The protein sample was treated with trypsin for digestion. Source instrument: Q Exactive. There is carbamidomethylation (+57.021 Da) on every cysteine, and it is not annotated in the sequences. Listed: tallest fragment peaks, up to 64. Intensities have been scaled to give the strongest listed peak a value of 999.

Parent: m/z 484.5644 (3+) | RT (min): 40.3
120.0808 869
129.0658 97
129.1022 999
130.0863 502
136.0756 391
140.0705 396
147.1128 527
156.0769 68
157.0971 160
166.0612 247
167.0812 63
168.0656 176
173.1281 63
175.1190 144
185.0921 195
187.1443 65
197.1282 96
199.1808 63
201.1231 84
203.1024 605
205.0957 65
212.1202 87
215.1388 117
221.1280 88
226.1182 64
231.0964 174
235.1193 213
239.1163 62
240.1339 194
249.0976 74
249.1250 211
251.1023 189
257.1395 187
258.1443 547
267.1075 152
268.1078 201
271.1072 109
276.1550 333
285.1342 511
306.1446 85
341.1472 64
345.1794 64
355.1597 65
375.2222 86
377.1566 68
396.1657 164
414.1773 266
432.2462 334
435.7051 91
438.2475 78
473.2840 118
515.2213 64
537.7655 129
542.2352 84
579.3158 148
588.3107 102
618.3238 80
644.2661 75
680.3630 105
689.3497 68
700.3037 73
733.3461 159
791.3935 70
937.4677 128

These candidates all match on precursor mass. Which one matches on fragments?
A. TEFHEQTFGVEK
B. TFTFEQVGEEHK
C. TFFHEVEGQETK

The answer is A.

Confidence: 99%
Identified fragments: 129.1022: y1-H2O, 120.0808: immonium F, 203.1024: a2, 258.1443: y2-H2O, 147.1128: y1, 130.0863: y1-NH3, 432.2462: y4, 276.1550: y2, 414.1773: int(EFH), 231.0964: b2, 396.1657: int(EFH-H2O), 579.3158: y5, 537.7655: y9^2+, 937.4677: y8, 680.3630: y6, 375.2222: y3, 306.1446: int(TFG), 542.2352: int(FHEQ), 644.2661: b5, 791.3935: y7-NH3, 515.2213: b4